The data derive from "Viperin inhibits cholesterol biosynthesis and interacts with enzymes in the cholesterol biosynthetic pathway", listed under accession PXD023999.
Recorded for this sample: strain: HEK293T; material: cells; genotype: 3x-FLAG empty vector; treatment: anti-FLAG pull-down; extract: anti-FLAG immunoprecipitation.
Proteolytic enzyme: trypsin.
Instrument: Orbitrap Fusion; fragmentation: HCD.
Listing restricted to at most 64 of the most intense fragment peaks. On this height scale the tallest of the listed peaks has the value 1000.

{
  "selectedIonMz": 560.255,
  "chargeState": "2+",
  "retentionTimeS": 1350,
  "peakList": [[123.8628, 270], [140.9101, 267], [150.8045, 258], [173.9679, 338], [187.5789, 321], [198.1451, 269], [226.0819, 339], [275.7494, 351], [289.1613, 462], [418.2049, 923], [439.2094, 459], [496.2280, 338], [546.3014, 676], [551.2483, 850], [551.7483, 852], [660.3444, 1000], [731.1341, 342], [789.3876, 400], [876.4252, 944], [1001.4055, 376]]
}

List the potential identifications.
- ENSENKENR	confident

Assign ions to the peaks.
y2 (289.1613), y3 (418.2049), y4 (546.3014), y5 (660.3444), y6 (789.3876), y7 (876.4252), b2-H2O (226.0819), precursor-H2O²⁺ (551.2483), precursor-NH3²⁺ (551.7483)

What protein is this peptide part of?
Ubiquitin-associated protein 2 (UBAP2, Q5T6F2), residues 112 to 120.

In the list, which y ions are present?
y2, y3, y4, y5, y6 and y7.